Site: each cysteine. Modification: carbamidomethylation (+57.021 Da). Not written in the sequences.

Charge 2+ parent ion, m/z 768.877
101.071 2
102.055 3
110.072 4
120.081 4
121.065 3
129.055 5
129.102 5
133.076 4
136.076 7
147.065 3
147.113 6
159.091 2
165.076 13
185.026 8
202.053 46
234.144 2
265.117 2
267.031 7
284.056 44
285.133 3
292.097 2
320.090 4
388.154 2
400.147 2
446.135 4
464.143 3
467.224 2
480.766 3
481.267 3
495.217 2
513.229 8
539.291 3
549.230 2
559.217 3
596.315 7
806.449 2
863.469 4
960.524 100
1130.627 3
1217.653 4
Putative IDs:
1. DGM[+15.9949]SGLPGPIGPP[+15.9949]GPR | fair, 65%
Fragment assignments:
292.10,a3
320.09,b3
400.15,b5-CH4SO
446.14,b5-H2O
464.14,b5
480.77,y10^2+
481.27,y10^2+ 13C
513.23,b6-CH4SO
539.29,y5
559.22,b6-H2O
596.32,y6
806.45,y8
863.47,y9
960.52,y10
1130.63,y12
1217.65,y13

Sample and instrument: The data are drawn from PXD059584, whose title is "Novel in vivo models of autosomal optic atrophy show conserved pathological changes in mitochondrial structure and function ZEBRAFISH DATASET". The biological source of the sample is Danio rerio. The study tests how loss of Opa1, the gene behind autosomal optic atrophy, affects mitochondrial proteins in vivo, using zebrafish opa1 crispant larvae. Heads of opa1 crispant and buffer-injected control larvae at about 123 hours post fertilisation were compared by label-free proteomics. Conditions of this sample: material: larval heads. The digestion used trypsin. Instrument used: Q Exactive. Note that fragments of known charge are reported as if singly charged.